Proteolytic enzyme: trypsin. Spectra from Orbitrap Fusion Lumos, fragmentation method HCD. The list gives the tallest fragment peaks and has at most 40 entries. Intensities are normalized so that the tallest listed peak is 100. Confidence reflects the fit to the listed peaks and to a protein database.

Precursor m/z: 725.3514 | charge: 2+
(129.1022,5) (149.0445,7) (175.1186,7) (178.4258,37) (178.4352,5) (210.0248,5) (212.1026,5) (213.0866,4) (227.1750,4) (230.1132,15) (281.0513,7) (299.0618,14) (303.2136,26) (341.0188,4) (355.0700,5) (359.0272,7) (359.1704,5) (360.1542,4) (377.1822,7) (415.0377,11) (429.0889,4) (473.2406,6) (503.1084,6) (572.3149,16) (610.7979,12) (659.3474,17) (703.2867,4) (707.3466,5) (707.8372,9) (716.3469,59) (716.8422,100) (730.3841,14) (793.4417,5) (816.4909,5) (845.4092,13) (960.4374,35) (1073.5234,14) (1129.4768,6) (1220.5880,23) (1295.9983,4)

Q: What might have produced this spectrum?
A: QTFLDDASPGDKR, probability 99%

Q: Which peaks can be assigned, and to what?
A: parent-NH3++ at 716.8422; parent-H2O++ at 716.3469; y9 at 960.4374; y2 at 303.2136; y11 at 1220.5880; y6 at 659.3474; y5 at 572.3149; b2 at 230.1132; y10 at 1073.5234; y7 at 730.3841; y8 at 845.4092; y11++ at 610.7979; b3 at 377.1822; y1 at 175.1186; b4-NH3 at 473.2406; b11-H2O at 1129.4768; b3-H2O at 359.1704; b2-H2O at 212.1026; b2-NH3 at 213.0866; b3-NH3 at 360.1542; b6-NH3 at 703.2867

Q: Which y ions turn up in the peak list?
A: y1, y2, y5, y6, y7, y8, y9, y10 and y11.

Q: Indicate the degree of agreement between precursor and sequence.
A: The calculated value is m/z 725.3521, and the resulting error is -0.9 ppm.

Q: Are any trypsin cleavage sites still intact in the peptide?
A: The sequence shows 1: after K12.